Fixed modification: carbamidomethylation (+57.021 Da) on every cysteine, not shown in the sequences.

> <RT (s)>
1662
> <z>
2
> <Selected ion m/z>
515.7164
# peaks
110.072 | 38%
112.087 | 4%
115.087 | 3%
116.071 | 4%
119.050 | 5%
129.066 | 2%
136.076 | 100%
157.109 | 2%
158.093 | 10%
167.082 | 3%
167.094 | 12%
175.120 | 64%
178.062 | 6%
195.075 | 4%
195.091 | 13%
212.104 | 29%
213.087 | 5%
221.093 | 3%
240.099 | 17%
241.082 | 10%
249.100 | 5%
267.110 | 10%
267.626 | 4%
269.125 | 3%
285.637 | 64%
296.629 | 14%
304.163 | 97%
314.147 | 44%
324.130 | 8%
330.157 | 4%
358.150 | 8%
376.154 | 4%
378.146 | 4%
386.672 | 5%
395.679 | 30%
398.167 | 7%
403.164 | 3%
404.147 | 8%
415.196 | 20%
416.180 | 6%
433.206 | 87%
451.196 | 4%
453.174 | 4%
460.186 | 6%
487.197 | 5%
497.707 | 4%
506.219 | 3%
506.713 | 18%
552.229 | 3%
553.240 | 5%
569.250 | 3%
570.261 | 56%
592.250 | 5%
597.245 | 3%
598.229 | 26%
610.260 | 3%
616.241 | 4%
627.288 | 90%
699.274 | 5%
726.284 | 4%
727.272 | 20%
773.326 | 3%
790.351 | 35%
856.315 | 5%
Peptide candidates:
1. (pyro)-QEYGHEER: confident
Monoisotopic mass: 1029.4152 Da
Intensity explained: 84%
Bonds covered: 6 of 7
Protein: E3 ubiquitin-protein ligase TRIM32 (TRIM32, Q13049)
Species: Homo sapiens
Observed mass: 1029.418 Da
Peak annotations: {"136.076": "imm(Y)", "304.163": "y2", "627.288": "y5", "433.206": "y3", "175.120": "y1", "285.637": "y4 2+", "570.261": "y4", "314.147": "y5 2+", "110.072": "imm(H)", "790.351": "y6", "395.679": "y6 2+", "598.229": "b5", "415.196": "y3-H2O", "727.272": "b6", "506.713": "precursor-H2O 2+", "267.110": "internal HE", "158.093": "y1-NH3", "241.082": "b2", "404.147": "b3", "358.150": "internal YGH", "324.130": "internal GHE", "416.180": "y3-NH3", "213.087": "a2", "856.315": "b7", "553.240": "y4-NH3", "699.274": "a6", "249.100": "internal HE-H2O", "386.672": "y6-H2O 2+", "487.197": "internal EYGH", "376.154": "a3", "451.196": "y7-H2O 2+", "453.174": "internal GHEE", "112.087": "imm(R-NH3)", "610.260": "y5-NH3", "221.093": "internal YG", "773.326": "y6-NH3", "157.109": "y1-H2O"}

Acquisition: Sample origin: Homo sapiens. The spectra were recorded with HCD fragmentation.